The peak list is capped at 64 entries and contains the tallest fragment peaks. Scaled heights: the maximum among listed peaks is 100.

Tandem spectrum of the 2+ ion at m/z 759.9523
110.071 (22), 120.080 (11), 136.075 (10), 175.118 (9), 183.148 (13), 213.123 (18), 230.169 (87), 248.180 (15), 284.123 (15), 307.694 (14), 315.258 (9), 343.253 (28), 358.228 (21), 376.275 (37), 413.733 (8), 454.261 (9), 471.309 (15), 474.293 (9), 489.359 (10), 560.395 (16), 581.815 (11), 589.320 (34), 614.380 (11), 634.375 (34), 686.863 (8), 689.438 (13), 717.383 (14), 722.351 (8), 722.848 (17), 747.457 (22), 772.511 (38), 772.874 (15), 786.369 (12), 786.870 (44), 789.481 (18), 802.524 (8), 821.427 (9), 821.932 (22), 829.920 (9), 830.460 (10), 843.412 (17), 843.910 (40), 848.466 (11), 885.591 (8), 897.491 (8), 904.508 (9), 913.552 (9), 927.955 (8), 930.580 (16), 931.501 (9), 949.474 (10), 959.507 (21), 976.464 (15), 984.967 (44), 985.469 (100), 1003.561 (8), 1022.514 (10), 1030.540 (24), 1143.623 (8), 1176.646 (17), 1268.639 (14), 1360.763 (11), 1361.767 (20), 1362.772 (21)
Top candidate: (tmt)-LMDQLEALK(tmt) [near certain]
Modifications: a TMT 6/10/11-plex tag on the N-terminus and a TMT 6/10/11-plex tag on K9
Formula: C62[13C]8H121N13[15N]2O19S
Intensity explained: 31%
Bonds covered: 8 of 8
Organism: Felis catus
Measured neutral mass: 1517.890 Da
Annotated peaks: 230.17 cleaved tag; 315.26 a1; 343.25 b1; 376.28 y1; 474.29 b2; 489.36 y2; 560.40 y3; 589.32 b3; 689.44 y4; 717.38 b4; 802.52 y5; 830.46 b5; 913.55 y6-NH3; 930.58 y6; 959.51 b6; 1030.54 b7; 1143.62 b8; 1176.65 y8

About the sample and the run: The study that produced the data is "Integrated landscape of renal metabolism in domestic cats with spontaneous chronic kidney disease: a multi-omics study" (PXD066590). The biological material was derived from Felis catus. The sample was digested using trypsin. MS used: Orbitrap Fusion Lumos.